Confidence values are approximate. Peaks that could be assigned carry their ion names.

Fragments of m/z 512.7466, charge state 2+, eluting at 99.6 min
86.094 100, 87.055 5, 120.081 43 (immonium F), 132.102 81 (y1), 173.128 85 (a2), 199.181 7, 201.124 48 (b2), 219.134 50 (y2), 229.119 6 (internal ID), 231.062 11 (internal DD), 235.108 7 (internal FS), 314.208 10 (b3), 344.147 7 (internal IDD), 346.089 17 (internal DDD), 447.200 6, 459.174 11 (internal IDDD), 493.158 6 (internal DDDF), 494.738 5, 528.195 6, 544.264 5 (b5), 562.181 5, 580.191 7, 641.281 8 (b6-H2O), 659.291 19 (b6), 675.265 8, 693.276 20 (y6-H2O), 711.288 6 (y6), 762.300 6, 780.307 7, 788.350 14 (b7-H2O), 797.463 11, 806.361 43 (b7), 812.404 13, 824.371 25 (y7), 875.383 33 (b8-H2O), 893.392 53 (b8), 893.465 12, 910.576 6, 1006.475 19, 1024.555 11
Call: SLIDDDFSL - firm
Modifications: none; Error: +2.5 ppm; Matched intensity: 72%; Backbone bonds with an ion: 6 of 8; Neutral mass: 1023.479 Da

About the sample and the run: The specimen is from Homo sapiens. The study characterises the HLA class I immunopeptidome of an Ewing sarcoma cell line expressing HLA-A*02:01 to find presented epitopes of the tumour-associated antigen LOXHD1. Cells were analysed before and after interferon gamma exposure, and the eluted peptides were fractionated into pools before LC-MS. Sample details: run type: fraction series; strain: SK-N-MC expressing HLA-A*02:01; material: cells; health: Ewing sarcoma; treatment: untreated; extract: HLA class I peptides (bb7.2 immunoprecipitation); fraction: 1. Proteolytic digestion was not part of the sample preparation. What were the spectra measured on? Orbitrap Fusion.